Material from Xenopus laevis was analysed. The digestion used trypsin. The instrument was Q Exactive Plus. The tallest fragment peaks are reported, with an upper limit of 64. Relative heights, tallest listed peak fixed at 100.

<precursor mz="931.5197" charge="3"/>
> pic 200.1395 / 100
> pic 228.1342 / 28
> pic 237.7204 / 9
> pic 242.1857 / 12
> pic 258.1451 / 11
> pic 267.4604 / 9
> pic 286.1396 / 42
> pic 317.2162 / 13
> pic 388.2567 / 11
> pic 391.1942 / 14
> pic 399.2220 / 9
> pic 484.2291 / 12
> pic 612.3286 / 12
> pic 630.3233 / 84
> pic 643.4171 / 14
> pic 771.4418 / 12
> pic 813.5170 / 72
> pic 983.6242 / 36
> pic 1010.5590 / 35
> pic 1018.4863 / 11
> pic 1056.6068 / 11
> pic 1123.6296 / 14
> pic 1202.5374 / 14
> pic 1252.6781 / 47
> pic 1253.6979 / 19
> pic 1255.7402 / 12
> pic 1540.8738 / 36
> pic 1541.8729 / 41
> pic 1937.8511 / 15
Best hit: DGILKPGDTIIEPTSGNTGIGLALAAAVK (confidence 0.90)
Mods: none
Elemental formula: C123H210N32O41
Explained intensity: 57%
Bond coverage: 11 of 28
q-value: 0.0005
Measured neutral mass: 2791.537 Da
Fragment ions: 317.2162: y3, 388.2567: y4, 643.4171: y7, 813.5170: y9, 983.6242: y11, 1255.7402: y14, 1540.8738: y17, 286.1396: b3, 399.2220: b4, 1010.5590: b10, 1123.6296: b11, 1252.6781: b12, 258.1451: a3, 228.1342: internal GIG, 242.1857: internal LK, 1541.8729: y17 M+1